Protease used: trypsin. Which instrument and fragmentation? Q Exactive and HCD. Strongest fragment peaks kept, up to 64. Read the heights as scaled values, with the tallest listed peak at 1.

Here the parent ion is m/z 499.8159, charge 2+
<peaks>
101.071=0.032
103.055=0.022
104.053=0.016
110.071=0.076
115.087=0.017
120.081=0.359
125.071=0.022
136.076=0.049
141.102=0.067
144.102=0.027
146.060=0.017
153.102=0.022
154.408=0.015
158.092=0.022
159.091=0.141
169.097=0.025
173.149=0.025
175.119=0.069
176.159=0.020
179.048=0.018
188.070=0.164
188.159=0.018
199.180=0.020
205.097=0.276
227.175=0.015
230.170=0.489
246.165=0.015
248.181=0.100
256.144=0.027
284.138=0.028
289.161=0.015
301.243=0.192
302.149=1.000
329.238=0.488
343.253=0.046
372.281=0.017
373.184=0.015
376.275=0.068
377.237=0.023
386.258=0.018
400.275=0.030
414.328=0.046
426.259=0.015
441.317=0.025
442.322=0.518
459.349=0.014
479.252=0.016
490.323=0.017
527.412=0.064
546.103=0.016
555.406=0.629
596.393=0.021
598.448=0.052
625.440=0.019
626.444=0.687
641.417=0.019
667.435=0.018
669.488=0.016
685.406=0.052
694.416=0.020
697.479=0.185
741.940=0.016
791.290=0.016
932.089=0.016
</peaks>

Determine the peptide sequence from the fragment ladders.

At charge 2+, a precursor m/z of 499.8159 gives a neutral mass of 997.617 Da.

Take water plus a proton (19.018) as the start and read the y series from the C-terminus:
y1 205.097: +186.079 = W
y2 302.149: +97.052 = P
y3 373.184: +71.035 = A
Step from the last y ion to MH+: 625.44 = unidentified residues

b series, read from the N-terminus, beginning at a proton (1.007):
b1 329.238: +328.231 = V with the terminal +229.16
b2 442.322: +113.084 = L/I
b3 555.406: +113.084 = L/I
b4 626.444: +71.038 = A
b5 697.479: +71.035 = A
Step from the last b ion to MH+ less water: 283.13 = tentatively P + W, order unknown

(tmt)-VLLAAPW is the matched peptide, and its calculated mass is 997.616 Da. These steps cannot tell L from I.

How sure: 98%
Annotated peaks: 141.10 = AP-CO internal; 159.09 = immonium W; 169.10 = AP internal; 199.18 = LL-CO internal; 205.10 = y1; 227.18 = LL internal; 230.17 = tag ion; 284.14 = y2-H2O; 301.24 = a1; 302.15 = y2; 329.24 = b1; 373.18 = y3; 414.33 = a2; 442.32 = b2; 527.41 = a3; 555.41 = b3; 598.45 = a4; 626.44 = b4; 669.49 = a5; 697.48 = b5